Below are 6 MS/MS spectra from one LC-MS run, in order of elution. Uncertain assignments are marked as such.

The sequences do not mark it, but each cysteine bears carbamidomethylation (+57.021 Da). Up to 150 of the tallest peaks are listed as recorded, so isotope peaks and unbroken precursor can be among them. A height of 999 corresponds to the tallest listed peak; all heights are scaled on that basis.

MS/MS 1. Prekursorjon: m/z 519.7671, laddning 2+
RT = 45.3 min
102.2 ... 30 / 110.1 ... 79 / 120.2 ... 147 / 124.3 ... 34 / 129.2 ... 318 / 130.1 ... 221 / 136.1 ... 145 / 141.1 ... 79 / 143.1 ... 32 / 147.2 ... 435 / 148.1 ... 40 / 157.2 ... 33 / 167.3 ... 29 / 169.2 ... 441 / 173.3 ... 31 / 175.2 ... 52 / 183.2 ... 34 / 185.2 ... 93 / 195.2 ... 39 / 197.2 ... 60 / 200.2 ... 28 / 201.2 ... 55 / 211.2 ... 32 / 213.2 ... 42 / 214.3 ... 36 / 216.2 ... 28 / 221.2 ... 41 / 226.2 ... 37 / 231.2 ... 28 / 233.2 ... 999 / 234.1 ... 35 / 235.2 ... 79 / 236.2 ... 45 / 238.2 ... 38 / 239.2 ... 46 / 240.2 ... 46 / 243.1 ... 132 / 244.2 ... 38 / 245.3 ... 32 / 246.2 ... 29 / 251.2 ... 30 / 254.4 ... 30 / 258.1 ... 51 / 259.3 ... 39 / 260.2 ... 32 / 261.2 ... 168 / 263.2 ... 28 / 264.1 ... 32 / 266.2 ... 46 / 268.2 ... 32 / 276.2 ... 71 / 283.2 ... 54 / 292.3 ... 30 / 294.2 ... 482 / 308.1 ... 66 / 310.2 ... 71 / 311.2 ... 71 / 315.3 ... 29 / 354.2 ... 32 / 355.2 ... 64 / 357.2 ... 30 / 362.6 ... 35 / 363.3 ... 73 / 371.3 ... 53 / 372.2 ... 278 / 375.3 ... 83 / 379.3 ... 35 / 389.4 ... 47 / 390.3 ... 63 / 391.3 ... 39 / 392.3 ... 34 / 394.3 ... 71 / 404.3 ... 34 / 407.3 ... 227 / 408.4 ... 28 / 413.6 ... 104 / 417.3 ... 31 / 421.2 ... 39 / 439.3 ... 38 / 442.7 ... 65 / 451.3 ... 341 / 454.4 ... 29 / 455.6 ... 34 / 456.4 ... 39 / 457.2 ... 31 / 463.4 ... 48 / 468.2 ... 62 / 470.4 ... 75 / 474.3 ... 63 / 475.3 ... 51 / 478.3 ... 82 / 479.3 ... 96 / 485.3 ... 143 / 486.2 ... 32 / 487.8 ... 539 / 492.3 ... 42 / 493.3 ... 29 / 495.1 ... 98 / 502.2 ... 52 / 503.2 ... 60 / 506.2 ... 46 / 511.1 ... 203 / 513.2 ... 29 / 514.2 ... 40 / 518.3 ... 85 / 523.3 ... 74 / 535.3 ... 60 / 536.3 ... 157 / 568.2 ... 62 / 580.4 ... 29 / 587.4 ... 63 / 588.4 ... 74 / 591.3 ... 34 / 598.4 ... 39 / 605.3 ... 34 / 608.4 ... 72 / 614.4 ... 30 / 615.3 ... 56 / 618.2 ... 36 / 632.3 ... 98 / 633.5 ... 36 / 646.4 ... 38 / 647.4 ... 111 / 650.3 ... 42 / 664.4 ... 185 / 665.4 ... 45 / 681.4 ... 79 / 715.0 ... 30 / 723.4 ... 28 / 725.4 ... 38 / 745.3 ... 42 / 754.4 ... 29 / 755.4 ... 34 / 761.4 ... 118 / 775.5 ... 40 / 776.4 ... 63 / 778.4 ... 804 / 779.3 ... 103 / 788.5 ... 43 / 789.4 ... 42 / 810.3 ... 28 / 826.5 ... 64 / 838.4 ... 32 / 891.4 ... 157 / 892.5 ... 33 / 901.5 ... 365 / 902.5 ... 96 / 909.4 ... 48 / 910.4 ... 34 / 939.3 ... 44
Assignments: [(147.2, "y1 +K"), (294.2, "y2 +F"), (407.3, "y3 +I"), (536.3, "y4 +E"), (664.4, "y5 +Q"), (778.4, "y6 +N"), (891.4, "y7 +I"), (261.2, "b2 +M[Oxidation]I"), (375.3, "b3 +N"), (503.2, "b4 +Q"), (632.3, "b5 +E"), (745.3, "b6 +I"), (129.2, "y1-H2O"), (646.4, "y5-H2O"), (647.4, "y5-NH3"), (761.4, "y6-NH3"), (243.1, "b2-H2O"), (485.3, "b4-H2O"), (233.2, "a2"), (511.1, "precursor-H2O(2+)"), (408.4, "y3 M+1"), (633.5, "b5 M+1"), (665.4, "y5 M+1"), (779.3, "y6 M+1")]
Proposed peptide: M[Oxidation]INQEIFK
Certainty: 0.99
Next best: nothing close

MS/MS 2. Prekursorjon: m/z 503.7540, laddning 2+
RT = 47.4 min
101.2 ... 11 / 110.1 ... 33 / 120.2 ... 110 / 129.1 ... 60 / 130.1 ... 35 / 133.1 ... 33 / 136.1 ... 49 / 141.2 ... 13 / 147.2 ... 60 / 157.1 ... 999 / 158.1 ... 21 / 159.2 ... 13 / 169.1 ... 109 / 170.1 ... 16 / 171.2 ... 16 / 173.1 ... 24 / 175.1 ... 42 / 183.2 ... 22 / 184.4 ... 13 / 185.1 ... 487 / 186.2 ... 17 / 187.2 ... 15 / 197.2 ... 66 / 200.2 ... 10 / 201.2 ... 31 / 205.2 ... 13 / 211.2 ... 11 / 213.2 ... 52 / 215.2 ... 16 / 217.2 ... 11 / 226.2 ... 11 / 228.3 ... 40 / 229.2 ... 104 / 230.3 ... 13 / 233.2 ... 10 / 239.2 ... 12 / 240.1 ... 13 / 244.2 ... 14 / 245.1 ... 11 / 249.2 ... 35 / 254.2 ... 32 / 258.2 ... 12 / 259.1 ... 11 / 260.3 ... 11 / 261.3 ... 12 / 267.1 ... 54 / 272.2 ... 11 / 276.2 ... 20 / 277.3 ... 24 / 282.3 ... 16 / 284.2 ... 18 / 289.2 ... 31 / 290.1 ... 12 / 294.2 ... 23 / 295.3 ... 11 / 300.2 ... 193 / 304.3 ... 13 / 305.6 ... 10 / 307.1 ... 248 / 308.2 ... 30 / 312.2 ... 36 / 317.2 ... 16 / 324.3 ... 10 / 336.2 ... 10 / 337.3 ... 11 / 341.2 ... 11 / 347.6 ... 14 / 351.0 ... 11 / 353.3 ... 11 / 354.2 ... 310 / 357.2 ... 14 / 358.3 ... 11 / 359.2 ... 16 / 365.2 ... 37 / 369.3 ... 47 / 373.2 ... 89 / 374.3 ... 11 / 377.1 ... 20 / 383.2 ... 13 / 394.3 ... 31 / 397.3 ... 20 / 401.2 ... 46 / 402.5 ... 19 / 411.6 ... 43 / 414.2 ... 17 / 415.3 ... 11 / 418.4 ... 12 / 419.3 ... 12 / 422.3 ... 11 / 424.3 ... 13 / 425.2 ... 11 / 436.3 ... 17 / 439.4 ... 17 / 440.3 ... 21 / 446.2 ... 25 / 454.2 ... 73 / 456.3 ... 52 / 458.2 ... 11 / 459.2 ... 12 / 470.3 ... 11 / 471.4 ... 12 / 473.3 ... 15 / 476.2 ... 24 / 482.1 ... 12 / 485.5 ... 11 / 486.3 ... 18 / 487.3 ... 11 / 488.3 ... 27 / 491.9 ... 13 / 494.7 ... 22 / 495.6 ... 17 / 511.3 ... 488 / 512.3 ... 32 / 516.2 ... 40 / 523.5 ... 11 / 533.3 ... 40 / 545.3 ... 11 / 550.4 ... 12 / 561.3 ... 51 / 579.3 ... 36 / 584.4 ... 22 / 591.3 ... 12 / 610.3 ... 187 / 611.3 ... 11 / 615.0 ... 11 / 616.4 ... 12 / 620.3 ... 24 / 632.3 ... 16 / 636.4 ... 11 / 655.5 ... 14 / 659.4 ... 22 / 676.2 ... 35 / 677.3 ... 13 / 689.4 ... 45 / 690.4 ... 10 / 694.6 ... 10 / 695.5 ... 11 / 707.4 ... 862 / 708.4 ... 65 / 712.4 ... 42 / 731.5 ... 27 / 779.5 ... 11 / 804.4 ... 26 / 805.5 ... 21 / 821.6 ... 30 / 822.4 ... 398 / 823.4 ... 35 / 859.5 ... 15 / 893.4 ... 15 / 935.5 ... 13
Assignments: [(147.2, "y1 +K"), (307.1, "y2 +C"), (454.2, "y3 +F"), (511.3, "y4 +G"), (610.3, "y5 +V"), (707.4, "y6 +P"), (354.2, "y6(2+)"), (822.4, "y7 +D"), (185.1, "b2 +AL"), (300.2, "b3 +D"), (397.3, "b4 +P"), (289.2, "y2-H2O"), (689.4, "y6-H2O"), (804.4, "y7-H2O"), (157.1, "a2"), (369.3, "a4"), (120.2, "imm. F"), (512.3, "y4 M+1"), (611.3, "y5 M+1"), (690.4, "y6-H2O M+1"), (708.4, "y6 M+1"), (823.4, "y7 M+1")]
Proposed peptide: ALDPVGFCK
Certainty: 0.99
Next best: nothing close

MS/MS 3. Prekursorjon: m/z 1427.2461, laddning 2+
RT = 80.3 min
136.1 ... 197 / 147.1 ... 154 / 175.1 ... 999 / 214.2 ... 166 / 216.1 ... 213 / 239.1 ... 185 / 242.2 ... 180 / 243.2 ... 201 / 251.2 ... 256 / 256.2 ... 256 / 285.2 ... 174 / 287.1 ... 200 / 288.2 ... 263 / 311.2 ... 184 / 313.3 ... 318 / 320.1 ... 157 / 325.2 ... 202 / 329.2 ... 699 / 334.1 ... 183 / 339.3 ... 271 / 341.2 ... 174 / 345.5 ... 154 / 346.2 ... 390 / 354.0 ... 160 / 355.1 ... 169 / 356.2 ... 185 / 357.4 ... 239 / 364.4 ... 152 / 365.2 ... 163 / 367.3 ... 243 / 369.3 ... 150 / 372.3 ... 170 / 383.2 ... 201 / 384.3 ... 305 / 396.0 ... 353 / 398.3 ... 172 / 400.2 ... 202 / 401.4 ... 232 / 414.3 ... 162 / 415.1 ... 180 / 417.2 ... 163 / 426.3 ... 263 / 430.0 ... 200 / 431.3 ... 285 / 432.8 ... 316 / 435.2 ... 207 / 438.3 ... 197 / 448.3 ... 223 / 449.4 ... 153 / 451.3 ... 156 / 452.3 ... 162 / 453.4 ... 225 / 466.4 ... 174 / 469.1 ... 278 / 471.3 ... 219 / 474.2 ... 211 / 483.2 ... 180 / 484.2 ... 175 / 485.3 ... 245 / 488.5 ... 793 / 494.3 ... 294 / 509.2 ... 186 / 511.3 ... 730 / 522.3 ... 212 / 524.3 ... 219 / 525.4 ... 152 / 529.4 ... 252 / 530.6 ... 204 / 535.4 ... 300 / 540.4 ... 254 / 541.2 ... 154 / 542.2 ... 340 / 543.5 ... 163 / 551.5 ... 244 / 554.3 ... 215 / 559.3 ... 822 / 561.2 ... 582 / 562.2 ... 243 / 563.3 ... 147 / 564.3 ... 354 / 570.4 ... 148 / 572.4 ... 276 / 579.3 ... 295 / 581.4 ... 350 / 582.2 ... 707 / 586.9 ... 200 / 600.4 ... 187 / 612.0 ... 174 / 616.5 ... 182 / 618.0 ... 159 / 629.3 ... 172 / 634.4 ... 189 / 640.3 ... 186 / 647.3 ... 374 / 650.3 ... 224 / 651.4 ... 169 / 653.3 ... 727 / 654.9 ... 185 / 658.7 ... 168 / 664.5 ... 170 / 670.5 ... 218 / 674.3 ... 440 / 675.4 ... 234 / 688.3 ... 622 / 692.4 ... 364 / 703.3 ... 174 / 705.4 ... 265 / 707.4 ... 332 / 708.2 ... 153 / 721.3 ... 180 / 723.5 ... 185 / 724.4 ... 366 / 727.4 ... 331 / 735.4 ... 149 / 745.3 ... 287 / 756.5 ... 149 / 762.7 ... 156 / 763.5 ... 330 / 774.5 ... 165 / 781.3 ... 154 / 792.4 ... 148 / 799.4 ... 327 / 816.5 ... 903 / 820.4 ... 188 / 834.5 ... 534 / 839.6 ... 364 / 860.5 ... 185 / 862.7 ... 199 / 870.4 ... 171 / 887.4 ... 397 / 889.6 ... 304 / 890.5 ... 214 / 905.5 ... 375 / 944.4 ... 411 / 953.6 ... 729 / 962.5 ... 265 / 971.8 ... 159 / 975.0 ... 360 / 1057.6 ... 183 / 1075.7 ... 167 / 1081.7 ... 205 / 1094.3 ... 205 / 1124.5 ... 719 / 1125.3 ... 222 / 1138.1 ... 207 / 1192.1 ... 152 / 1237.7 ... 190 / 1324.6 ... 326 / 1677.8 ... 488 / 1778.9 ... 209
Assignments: [(175.1, "y1 +R"), (288.2, "y2 +L"), (401.4, "y3 +L"), (488.5, "y4 +S"), (559.3, "y5 +A"), (688.3, "y6 +E"), (816.5, "y7 +Q"), (953.6, "y8 +H"), (1124.5, "y10 +GN"), (1237.7, "y11 +L"), (1324.6, "y12 +S"), (1677.8, "y15 +PQQ"), (839.6, "y15(2+)"), (1778.9, "y16 +T"), (975.0, "y18(2+) +GL"), (1081.7, "y21(2+) +AAA"), (1138.1, "y22(2+) +L"), (251.2, "b2 +YS"), (364.4, "b3 +I"), (451.3, "b4 +S"), (579.3, "b5 +Q"), (692.4, "b6 +L"), (763.5, "b7 +A"), (834.5, "b8 +A"), (905.5, "b9 +A"), (962.5, "b10 +G"), (1075.7, "b11 +L"), (383.2, "y3-H2O"), (471.3, "y4-NH3"), (346.2, "b3-H2O"), (561.2, "b5-H2O"), (674.3, "b6-H2O"), (745.3, "b7-H2O"), (887.4, "b9-H2O"), (944.4, "b10-H2O"), (1057.6, "b11-H2O"), (735.4, "a7"), (1125.3, "y10 M+1")]
Proposed peptide: YSISQLAAAGLTPQQSLGNHQEASLLR
Certainty: 0.50
Next best: YSLSQLAAAGLTPQQSLGNHQEASLLR (confidence 0.50)
The sequence fits with Ile and with Leu.

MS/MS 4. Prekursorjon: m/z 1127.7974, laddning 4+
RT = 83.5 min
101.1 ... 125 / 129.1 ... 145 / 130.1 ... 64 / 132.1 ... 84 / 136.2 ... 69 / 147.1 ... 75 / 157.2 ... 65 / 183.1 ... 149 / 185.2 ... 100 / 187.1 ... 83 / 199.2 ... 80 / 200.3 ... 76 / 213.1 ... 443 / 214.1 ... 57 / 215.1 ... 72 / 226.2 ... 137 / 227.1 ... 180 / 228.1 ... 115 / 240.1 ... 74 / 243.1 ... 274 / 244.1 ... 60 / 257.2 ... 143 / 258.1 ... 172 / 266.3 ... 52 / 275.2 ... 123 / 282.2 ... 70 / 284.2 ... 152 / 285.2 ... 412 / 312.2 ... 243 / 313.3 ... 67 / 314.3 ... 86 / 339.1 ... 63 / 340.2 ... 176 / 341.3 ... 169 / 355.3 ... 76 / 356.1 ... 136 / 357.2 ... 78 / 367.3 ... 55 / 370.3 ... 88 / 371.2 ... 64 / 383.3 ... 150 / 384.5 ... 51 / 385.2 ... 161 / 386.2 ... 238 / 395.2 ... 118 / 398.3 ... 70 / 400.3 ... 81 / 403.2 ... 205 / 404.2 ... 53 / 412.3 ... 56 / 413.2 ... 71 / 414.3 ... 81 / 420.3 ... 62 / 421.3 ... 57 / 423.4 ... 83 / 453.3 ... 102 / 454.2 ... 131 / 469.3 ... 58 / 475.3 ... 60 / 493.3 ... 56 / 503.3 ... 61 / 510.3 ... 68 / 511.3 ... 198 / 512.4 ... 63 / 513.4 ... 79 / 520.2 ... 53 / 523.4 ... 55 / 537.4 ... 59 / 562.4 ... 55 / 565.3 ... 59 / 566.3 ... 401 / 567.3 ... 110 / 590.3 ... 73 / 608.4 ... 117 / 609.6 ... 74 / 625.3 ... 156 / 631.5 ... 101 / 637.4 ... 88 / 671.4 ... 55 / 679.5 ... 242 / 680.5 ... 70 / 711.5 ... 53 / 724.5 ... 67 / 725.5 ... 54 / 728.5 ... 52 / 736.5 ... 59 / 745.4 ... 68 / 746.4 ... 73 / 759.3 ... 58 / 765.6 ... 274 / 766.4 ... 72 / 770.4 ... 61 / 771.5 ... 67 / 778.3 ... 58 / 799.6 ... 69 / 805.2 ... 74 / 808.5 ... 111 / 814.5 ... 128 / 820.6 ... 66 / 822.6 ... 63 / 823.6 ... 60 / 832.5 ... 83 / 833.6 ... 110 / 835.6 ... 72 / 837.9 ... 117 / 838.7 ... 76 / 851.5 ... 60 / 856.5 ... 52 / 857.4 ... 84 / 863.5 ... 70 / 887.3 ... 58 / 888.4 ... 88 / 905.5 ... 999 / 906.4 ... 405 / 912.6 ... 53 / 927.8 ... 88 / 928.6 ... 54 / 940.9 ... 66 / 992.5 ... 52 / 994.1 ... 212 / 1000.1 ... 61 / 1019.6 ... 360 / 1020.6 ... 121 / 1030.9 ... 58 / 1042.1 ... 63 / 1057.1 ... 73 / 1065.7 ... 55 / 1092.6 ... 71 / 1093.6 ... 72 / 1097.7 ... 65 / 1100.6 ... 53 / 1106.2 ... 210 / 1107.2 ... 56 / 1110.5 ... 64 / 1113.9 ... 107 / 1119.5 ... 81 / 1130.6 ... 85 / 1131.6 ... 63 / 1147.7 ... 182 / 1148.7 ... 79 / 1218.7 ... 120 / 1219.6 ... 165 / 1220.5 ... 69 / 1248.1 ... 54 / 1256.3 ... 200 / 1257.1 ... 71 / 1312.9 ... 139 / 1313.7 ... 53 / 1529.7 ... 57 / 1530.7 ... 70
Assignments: [(147.1, "y1 +K"), (275.2, "y2 +Q"), (403.2, "y3 +Q"), (566.3, "y4 +Y"), (679.5, "y5 +L"), (808.5, "y6 +E"), (905.5, "y7 +P"), (453.3, "y7(2+)"), (1019.6, "y8 +N"), (1218.7, "y10 +AQ"), (157.2, "b2 +VG"), (285.2, "b3 +Q"), (398.3, "b4 +I"), (513.4, "b5 +D"), (770.4, "b8 +GEA"), (1093.6, "b10 +WH"), (1106.2, "b19(2+)"), (1256.3, "b22(2+) +TQA"), (837.9, "b22(3+)"), (1312.9, "b23(2+) +L"), (994.1, "b26(3+) +LNQ"), (1130.6, "y9-NH3"), (370.3, "a4"), (129.1, "a2 or y1-H2O"), (257.2, "a3 or y2-H2O"), (1147.7, "y9 or b20-H2O(2+)"), (136.2, "imm. Y"), (404.2, "y3 M+1"), (567.3, "y4 M+1"), (680.5, "y5 M+1"), (906.4, "y7 M+1"), (1020.6, "y8 M+1"), (1131.6, "y9-NH3 M+1")]
Proposed peptide: VGQIDGEAWHQFSQQYHAQTQALLNQPDVAQNPELYQQK
Certainty: 0.98
Next best: nothing close

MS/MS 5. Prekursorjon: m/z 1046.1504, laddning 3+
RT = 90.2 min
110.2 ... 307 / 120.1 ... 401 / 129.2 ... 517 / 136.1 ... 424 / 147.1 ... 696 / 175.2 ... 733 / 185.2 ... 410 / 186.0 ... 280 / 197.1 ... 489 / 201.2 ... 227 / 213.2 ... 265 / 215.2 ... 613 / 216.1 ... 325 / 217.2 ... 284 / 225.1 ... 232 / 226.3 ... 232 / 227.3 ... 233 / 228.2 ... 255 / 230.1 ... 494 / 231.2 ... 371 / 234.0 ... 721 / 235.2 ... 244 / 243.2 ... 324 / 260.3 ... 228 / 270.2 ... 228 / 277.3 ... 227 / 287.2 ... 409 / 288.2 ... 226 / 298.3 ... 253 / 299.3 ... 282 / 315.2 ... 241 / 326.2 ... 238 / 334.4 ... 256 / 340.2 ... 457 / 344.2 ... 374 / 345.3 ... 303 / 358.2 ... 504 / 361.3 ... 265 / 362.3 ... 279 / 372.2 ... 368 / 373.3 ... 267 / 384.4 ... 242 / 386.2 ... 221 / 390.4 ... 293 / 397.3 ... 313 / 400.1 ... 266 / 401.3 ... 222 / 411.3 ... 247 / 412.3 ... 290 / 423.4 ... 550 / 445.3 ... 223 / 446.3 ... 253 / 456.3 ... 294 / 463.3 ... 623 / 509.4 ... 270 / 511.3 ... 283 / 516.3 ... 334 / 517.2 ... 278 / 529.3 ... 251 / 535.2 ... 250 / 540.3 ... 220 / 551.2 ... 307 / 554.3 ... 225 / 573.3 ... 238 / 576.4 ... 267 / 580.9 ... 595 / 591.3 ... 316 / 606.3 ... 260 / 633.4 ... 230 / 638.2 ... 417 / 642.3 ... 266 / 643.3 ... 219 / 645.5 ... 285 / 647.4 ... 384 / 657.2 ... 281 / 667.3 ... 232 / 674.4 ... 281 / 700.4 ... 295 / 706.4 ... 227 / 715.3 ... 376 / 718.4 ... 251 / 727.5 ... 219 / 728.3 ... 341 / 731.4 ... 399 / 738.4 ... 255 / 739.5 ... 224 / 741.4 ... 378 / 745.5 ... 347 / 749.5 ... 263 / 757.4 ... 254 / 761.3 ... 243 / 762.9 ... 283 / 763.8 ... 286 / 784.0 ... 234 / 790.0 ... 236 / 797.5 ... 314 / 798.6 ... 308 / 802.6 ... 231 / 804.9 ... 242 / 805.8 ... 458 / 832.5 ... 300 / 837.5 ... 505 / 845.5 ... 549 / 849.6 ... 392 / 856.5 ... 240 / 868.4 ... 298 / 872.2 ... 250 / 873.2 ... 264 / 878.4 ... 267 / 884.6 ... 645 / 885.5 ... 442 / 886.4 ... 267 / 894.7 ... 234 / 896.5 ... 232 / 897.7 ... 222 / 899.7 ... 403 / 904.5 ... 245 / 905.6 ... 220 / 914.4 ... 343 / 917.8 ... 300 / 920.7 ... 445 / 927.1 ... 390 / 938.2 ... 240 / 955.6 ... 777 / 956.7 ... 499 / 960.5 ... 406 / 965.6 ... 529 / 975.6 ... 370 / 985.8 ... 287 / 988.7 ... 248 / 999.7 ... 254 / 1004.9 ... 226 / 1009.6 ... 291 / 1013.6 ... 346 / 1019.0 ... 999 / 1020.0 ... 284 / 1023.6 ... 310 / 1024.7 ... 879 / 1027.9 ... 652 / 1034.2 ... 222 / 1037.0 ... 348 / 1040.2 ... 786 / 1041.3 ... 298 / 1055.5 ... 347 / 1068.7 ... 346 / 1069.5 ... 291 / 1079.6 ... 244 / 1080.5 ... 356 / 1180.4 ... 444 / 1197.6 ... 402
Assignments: [(147.1, "y1 +K"), (234.0, "y2 +S"), (362.3, "y3 +Q"), (463.3, "y4 +T"), (576.4, "y5 +L"), (845.5, "y7 +RI"), (960.5, "y8 +D"), (804.9, "y14(2+)"), (955.6, "y17(2+) +TAE"), (1055.5, "y19(2+) +AE"), (1180.4, "y21(2+) +HL"), (243.2, "b2 +EI"), (358.2, "b3 +D"), (914.4, "b8"), (700.4, "b13(2+)"), (129.2, "y1-H2O"), (445.3, "y4-H2O"), (225.1, "b2-H2O"), (215.2, "a2"), (1040.2, "precursor-H2O(3+)"), (110.2, "imm. H"), (120.1, "imm. F")]
Proposed peptide: EIDFGNTHLAETAEM[Oxidation]GEDEADRILTQSK
Certainty: 0.99
Next best: nothing close

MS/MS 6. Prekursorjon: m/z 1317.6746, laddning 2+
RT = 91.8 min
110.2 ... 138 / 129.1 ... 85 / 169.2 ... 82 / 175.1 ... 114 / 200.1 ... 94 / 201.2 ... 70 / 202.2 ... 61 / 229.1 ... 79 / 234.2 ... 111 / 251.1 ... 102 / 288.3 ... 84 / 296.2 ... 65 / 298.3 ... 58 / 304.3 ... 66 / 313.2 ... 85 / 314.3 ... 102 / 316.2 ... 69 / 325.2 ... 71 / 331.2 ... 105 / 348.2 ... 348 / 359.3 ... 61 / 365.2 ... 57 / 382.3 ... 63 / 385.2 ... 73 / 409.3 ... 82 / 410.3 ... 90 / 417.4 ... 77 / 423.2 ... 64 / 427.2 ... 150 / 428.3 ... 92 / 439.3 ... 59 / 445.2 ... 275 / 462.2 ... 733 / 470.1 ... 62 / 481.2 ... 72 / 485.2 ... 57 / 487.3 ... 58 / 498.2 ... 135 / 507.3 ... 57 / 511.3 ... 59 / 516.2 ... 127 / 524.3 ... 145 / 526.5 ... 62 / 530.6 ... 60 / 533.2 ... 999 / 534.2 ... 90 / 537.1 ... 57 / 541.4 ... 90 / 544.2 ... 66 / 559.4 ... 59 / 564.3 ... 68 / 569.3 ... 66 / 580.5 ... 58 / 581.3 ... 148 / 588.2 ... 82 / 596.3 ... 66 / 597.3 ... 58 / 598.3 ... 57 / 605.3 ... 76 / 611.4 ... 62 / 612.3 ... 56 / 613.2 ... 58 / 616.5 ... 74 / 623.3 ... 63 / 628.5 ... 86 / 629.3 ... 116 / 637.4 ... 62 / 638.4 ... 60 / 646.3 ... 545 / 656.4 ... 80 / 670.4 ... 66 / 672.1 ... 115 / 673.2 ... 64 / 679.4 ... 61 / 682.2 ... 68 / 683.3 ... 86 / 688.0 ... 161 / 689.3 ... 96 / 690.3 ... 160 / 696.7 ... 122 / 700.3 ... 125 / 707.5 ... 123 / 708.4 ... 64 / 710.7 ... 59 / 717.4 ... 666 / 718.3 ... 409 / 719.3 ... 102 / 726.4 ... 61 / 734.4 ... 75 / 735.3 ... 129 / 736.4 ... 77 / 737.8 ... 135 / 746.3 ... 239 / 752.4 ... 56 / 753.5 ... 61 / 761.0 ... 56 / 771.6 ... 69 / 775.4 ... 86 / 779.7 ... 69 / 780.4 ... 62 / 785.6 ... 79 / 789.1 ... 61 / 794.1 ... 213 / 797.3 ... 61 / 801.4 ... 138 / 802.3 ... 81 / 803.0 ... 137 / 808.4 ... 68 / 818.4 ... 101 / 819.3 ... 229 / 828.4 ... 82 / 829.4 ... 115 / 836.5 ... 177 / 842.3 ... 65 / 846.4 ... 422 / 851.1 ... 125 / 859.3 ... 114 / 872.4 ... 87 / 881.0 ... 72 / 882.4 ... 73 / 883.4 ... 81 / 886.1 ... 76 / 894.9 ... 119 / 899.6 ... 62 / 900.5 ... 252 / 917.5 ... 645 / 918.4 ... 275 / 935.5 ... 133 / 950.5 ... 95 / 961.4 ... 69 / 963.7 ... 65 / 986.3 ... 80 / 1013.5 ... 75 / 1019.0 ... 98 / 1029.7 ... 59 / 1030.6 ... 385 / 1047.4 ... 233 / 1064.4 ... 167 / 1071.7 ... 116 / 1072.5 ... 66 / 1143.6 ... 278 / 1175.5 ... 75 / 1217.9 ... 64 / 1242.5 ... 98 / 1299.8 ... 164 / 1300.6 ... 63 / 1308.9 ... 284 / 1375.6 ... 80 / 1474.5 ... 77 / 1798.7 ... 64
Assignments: [(234.2, "y2 +SK"), (348.2, "y3 +N"), (462.2, "y4 +N"), (533.2, "y5 +A"), (646.3, "y6 +L"), (717.4, "y7 +A"), (846.4, "y8 +E"), (917.5, "y9 +A"), (1030.6, "y10 +L"), (1143.6, "y11 +L"), (1019.0, "y19(2+)"), (200.1, "b2 +QA"), (313.2, "b3 +L"), (427.2, "b4 +N"), (598.3, "b6 +NG"), (735.3, "b7 +H"), (836.5, "b8 +T"), (935.5, "b9 +V"), (1064.4, "b10 +E"), (746.3, "b14(2+)"), (803.0, "b15(2+) +L"), (129.1, "y1-H2O"), (331.2, "y3-NH3"), (445.2, "y4-NH3"), (516.2, "y5-NH3"), (629.3, "y6-NH3"), (700.3, "y7-NH3"), (828.4, "y8-H2O"), (829.4, "y8-NH3"), (1013.5, "y10-NH3"), (296.2, "b3-NH3"), (409.3, "b4-H2O"), (410.3, "b4-NH3"), (524.3, "b5-NH3"), (581.3, "b6-NH3"), (818.4, "b8-H2O"), (819.3, "b8-NH3"), (1175.5, "b11-NH3"), (1375.6, "b13-NH3"), (808.4, "a8"), (900.5, "y9-NH3 or y17(2+)"), (1308.9, "precursor-H2O(2+)"), (110.2, "imm. H"), (534.2, "y5 M+1"), (736.4, "b7 M+1")]
Proposed peptide: QALNNGHTVEQAEVLLAEALANNSK
Certainty: 0.99
Next best: nothing close

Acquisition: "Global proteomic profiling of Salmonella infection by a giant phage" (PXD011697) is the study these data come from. The biological material was derived from Salmonella phage SPN3US. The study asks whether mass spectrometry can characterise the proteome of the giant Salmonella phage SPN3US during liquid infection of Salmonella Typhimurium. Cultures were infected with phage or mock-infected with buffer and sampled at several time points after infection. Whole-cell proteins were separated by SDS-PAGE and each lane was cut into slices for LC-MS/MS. Conditions of this sample: material: cells; medium: M9CA medium with glucose. Cleaved with trypsin. Instrument: Orbitrap Fusion Lumos. The fragment scans are low resolution (about ±0.5 m/z).